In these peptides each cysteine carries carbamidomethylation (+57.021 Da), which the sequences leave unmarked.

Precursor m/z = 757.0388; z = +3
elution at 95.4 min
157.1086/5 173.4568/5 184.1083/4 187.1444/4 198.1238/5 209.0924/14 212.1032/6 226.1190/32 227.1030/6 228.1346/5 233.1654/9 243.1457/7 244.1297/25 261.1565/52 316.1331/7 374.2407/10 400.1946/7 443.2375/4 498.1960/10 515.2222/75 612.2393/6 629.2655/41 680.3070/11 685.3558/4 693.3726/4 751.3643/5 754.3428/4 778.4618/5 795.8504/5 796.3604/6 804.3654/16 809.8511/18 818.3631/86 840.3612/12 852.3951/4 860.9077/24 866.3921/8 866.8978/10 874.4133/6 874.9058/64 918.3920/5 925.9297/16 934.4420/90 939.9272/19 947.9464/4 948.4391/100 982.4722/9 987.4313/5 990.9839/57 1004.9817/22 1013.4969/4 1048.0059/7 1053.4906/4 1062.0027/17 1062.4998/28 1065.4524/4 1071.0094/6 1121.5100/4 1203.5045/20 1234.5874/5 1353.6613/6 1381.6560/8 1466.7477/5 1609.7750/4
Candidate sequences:
- RNEDNPNFTDRFELFINK - confident
Mods: none | Molecular formula: C100H149N29O32 | Calculated monoisotopic mass: 2268.0923 Da | Backbone bonds with an ion: 12 of 17 | From protein: Lysine--tRNA ligase (lysS, Q8RG52) | Position in protein: 390-407
Fragment ions:
| m/z | ion |
|---|---|
| 261.1565 | y2 +NK |
| 374.2407 | y3 +I |
| 400.1946 | b3 +RNE |
| 515.2222 | b4 +D |
| 629.2655 | b5 +N |
| 840.3612 | b7 +PN |
| 987.4313 | b8 +F |
| 1203.5045 | b10 +TD |
| 680.3070 | b11^2 +R |
| 818.3631 | b13^2 +FE |
| 874.9058 | b14^2 +L |
| 948.4391 | b15^2 +F |
| 1004.9817 | b16^2 +I |
| 1062.0027 | b17^2 +N |
| 243.1457 | y2-18 |
| 244.1297 | y2-17 |
| 990.9839 | y16-18^2 |
| 1048.0059 | y17-18^2 |
| 498.1960 | b4-17 |
| 612.2393 | b5-17 |
| 809.8511 | b13-17^2 |
| 866.3921 | b14-17^2 |
| 939.9272 | b15-17^2 |
| 1053.4906 | b17-17^2 |
| 751.3643 | precursor-17^3 |
| 184.1083 | internal NP-28 |
| 212.1032 | internal NP |
| 228.1346 | internal IN |
| 866.8978 | b14-17^2 M+1 |
| 1062.4998 | b17^2 M+1 |

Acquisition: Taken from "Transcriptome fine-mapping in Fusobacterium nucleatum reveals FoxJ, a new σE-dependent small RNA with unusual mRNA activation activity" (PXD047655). Material from Fusobacterium nucleatum subsp. nucleatum ATCC 23726 was analysed. Sample details: strain: ATCC 23726; material: cells; genome: NZ_CP028109.1. Enzymatic digestion was performed using trypsin. The measurements used Orbitrap Fusion as the mass spectrometer and HCD for fragmentation.